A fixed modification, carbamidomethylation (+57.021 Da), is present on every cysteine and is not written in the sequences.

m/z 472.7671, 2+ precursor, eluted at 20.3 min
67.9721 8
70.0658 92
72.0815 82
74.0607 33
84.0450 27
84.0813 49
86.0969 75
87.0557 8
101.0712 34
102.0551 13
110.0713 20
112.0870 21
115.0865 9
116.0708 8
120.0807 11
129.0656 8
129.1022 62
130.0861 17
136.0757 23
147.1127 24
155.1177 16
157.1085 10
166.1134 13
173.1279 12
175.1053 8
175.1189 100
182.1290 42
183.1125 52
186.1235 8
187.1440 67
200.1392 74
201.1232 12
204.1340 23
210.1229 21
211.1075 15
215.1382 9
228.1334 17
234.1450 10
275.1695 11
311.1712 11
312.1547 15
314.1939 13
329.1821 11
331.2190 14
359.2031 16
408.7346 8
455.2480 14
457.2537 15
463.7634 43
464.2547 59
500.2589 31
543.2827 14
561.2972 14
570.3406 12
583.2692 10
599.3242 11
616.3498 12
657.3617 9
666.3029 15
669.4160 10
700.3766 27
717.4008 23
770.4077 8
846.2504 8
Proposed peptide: QVTVGERR
Confidence: firm, 98%
Alternative assignments: n/a
Mods: none
Formula: C38H69N15O13
Calculated mass: 943.5199 Da
Mass error: -0.3 ppm
Intensity explained: 53%
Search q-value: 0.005
Order not fixed by the main ion series: V4-E6
Marked peaks:
y1: 175.12
y2: 331.22
y5: 616.35
y6: 717.40
y6++: 359.20
y7++: 408.73
b2: 228.13
b3: 329.18
b7: 770.41
y1-H2O: 157.11
y2-NH3: 314.19
y4-NH3: 500.26
y5-NH3: 599.32
y6-NH3: 700.38
b2-H2O: 210.12
b2-NH3: 211.11
b3-H2O: 311.17
b3-NH3: 312.15
a1: 101.07
a2: 200.14
p-H2O++: 463.76
p-NH3++: 464.25
VT-CO internal: 173.13
VT-H2O internal: 183.11
VT internal: 201.12
imm. V: 72.08
imm. T: 74.06
imm. E-H2O: 84.05
imm. E: 102.06
imm. R-NH3: 112.09

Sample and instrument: Enzyme used for proteolysis: trypsin. How were the spectra acquired? On Q Exactive, using HCD.